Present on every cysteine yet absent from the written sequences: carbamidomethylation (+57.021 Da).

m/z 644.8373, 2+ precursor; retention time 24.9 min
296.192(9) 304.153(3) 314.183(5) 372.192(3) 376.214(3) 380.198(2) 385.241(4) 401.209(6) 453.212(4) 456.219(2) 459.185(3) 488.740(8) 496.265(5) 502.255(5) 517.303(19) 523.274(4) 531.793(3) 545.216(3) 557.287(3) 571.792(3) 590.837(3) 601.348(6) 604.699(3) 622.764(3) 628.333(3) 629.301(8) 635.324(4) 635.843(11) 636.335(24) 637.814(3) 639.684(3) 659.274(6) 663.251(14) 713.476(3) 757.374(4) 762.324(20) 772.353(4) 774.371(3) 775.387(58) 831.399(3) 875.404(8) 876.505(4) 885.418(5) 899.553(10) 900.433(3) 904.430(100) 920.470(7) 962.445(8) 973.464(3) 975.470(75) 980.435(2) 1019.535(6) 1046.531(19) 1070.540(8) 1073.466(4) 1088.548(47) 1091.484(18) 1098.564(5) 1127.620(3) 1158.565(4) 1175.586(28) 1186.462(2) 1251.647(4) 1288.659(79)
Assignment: LSLAEEEGATLR
Estimated confidence: 0.99
Monoisotopic mass: 1287.6670 Da; Error: -5.4 ppm; Cleavages seen: 7 of 11; Species: Periconia digitata; Observed mass: 1287.660 Da
Annotation:
b3-H2O+ 296.192
b4+ 385.241
b5-H2O+ 496.265
y5+ 517.303
y6-H2O+ 628.333
y7-H2O+ 757.374
y7+ 775.387
b9+ 900.433
y8+ 904.430
y9+ 975.470
y10-H2O+ 1070.540
y10+ 1088.548
y11-NH3+ 1158.565
y11+ 1175.586
p+ 1288.659

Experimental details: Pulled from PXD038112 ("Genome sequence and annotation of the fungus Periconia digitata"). Sample species: Periconia digitata. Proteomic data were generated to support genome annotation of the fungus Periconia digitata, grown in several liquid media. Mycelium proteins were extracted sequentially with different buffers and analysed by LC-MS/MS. Experimental condition: strain: Y3 (CNCM I-4278); material: mycelium. Digestion enzyme: trypsin. MS/MS acquired on timsTOF Pro.